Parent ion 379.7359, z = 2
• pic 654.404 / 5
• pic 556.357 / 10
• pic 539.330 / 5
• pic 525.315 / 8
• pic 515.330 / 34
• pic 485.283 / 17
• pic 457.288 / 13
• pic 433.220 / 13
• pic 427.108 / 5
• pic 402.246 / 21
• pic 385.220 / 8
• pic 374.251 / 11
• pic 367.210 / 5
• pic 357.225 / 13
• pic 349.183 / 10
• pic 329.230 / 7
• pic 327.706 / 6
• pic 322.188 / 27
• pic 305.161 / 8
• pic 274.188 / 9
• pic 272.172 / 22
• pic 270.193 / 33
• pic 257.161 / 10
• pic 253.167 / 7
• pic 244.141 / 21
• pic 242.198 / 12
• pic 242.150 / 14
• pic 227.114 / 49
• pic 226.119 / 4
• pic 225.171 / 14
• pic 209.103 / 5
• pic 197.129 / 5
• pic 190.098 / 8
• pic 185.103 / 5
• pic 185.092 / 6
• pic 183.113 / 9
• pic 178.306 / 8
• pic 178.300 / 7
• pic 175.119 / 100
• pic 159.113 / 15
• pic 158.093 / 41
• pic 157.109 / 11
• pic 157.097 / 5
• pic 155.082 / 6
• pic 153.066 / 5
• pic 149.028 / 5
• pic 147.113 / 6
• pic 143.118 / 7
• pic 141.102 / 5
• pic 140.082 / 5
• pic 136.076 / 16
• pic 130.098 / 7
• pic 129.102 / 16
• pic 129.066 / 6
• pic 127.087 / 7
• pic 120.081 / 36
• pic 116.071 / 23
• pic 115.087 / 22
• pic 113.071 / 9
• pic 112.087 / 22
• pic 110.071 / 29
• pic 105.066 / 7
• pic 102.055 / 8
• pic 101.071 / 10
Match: RSLLGGR
Estimated probability: 65%
Alternatives: n/a
Matched peaks:
ion	m/z
immonium R-NH3	112.087
y1-H2O+	157.109
y1-NH3+	158.093
y1+	175.119
b2-NH3+	227.114
b2+	244.141
a3+	329.230
b3+	357.225
y4-NH3+	385.220
y4+	402.246
y5+	515.330

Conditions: Sample species: Scylla paramamosain. The protease used was trypsin. The instrument in this experiment was Orbitrap Fusion Lumos; ions were fragmented by HCD.